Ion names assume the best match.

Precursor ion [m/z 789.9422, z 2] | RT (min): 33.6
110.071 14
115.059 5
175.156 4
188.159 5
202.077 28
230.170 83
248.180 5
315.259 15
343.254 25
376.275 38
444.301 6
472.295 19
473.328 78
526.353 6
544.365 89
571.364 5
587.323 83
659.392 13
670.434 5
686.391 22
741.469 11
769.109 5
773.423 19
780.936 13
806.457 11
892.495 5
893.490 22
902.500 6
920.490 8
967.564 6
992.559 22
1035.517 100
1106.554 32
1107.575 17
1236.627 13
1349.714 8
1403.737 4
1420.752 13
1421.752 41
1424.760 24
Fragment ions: 230.170 [tag ion] | 315.259 [a1] | 343.254 [b1] | 376.275 [y1] | 444.301 [a2] | 472.295 [b2] | 473.328 [y2] | 526.353 [y3-H2O] | 544.365 [y3] | 587.323 [b3] | 659.392 [y4] | 686.391 [b4] | 773.423 [b5] | 780.936 [precursor-H2O^2] | 806.457 [y5] | 892.495 [a6] | 893.490 [y6] | 920.490 [b6] | 992.559 [y7] | 1035.517 [b7] | 1106.554 [b8] | 1236.627 [y9]
Likeliest peptide: (tmt)-LEDVSFDAPK(tmt) 99%
Mods: a TMT 6/10/11-plex tag on the N-terminus and a TMT 6/10/11-plex tag on K10 | Chemical formula: C66[13C]8H117N13[15N]2O22 | Error: -0.5 ppm | Share of listed intensity explained: 78% | Backbone bonds with an ion: 9 of 9 | Protein match: Large ribosomal subunit protein uL4 (rplD, A0A411DNH6) | Residues: 126-135 | Cleavage: one end was not made by the enzyme | Residues whose order the peaks leave open: none

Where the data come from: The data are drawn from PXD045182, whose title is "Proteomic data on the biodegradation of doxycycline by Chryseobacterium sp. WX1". This one is from Chryseobacterium sp. P567. Conditions of this sample: strain: WX1; material: cells; time: 24 h; medium: doxycycline degradation medium. Peptides were produced with trypsin as the protease. Data were collected with HCD fragmentation on Orbitrap Exploris 480.